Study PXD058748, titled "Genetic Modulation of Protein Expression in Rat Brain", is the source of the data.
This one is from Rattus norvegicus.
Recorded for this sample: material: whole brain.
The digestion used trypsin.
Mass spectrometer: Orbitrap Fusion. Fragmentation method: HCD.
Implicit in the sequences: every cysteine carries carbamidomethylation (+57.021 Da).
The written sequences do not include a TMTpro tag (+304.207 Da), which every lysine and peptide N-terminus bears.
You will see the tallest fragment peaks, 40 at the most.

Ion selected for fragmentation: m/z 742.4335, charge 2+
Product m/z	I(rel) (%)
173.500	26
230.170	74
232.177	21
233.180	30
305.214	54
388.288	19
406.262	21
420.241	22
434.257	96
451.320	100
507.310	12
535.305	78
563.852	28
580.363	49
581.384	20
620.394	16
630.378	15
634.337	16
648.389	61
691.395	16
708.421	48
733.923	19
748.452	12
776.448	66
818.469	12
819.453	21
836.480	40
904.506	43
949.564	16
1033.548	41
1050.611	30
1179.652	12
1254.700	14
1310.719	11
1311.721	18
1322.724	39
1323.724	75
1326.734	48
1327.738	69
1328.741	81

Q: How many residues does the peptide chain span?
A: It has 7 residues.

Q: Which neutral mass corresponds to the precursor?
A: Evaluating 2 × (m/z − 1.00728) gives 1482.852 Da.

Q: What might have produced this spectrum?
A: ETIQQEK
Posterior probability: 99%
Next best: none close

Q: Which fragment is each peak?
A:
305.214	whole tag
406.262	a1
434.257	b1
451.320	y1
507.310	a2
535.305	b2
580.363	y2
620.394	a3
630.378	b3-H2O
648.389	b3
691.395	y3-NH3
708.421	y3
733.923	parent-NH3²⁺
748.452	a4
776.448	b4
818.469	y4-H2O
819.453	y4-NH3
836.480	y4
904.506	b5
949.564	y5
1033.548	b6
1050.611	y6

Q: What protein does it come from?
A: Thymosin beta (Tmsb15b2, P97563), residues 33 to 39.

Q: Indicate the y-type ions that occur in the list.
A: y1, y2, y3, y4, y5 and y6.

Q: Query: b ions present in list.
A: b1, b2, b3, b4, b5 and b6.

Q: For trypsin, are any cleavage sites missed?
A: No site was missed.